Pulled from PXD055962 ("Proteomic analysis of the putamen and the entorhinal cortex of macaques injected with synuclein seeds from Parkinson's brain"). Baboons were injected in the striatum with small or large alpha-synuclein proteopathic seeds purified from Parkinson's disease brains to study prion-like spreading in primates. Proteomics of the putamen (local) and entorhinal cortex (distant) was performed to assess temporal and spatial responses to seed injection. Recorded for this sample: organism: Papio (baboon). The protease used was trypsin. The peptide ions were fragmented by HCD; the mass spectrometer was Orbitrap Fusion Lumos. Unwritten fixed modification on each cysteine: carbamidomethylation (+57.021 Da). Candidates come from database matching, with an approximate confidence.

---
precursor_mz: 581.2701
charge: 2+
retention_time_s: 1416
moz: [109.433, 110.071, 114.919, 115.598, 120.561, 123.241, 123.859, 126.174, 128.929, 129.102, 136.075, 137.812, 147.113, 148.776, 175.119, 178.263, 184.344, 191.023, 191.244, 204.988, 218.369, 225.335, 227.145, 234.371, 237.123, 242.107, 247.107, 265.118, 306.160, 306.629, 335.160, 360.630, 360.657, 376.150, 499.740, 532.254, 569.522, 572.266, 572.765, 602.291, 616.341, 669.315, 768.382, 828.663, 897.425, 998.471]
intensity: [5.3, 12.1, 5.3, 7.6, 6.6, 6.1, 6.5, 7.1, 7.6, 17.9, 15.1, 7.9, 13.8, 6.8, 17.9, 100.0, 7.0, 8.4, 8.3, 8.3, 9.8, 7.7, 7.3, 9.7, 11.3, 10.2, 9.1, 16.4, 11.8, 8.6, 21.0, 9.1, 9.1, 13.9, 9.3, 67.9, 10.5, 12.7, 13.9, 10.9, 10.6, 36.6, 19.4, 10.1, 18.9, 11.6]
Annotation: 110.071 imm. H; 136.075 imm. Y; 175.119 y1; 237.123 a2; 247.107 b2-H2O; 265.118 b2; 306.160 y2; 335.160 y5^2+; 376.150 b3-H2O; 499.740 y8^2+; 532.254 y4; 572.266 precursor-H2O^2+; 572.765 precursor-H2O^2+ 13C; 669.315 y5; 768.382 y6; 897.425 y7; 998.471 y8
Matches:
1. YTEVHPEMR (very strong, 99%)
Theoretical neutral mass: 1160.5284 Da; Precursor mass error: -2.4 ppm; Intensity explained: 48%; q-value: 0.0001; Observed mass: 1160.526 Da